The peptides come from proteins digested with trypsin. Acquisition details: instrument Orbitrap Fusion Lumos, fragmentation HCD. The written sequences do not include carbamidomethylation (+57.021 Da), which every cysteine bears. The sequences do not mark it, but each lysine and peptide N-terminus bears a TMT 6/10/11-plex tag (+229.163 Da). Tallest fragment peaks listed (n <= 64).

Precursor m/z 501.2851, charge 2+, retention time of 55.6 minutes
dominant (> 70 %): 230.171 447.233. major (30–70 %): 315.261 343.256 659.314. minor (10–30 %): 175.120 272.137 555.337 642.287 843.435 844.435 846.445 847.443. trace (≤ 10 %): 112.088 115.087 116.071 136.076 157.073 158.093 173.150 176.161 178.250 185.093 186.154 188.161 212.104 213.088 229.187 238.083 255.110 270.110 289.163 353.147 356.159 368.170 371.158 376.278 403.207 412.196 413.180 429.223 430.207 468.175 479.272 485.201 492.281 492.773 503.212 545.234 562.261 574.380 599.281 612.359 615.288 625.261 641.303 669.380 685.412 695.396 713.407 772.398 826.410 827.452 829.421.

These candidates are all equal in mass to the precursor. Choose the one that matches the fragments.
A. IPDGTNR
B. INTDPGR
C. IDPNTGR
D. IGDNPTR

Option: A; peptide: IPDGTNR. b and y ions matched: 10 for A, 4 for B, 7 for C and 4 for D.

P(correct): 99%
Marked peaks:
175.120  y1
289.163  y2
447.233  y4
562.261  y5
659.314  y6
343.256  b1
555.337  b3
612.359  b4
713.407  b5
827.452  b6
158.093  y1-NH3
272.137  y2-NH3
429.223  y4-H2O
430.207  y4-NH3
545.234  y5-NH3
641.303  y6-H2O
642.287  y6-NH3
695.396  b5-H2O
315.261  a1
685.412  a5
492.281  precursor-H2O++
492.773  precursor-NH3++
185.093  internal-PD-CO
213.088  internal-PD
270.110  internal-PDG
371.158  internal-PDGT
485.201  internal-PDGTN
112.088  imm R-NH3
230.171  intact tag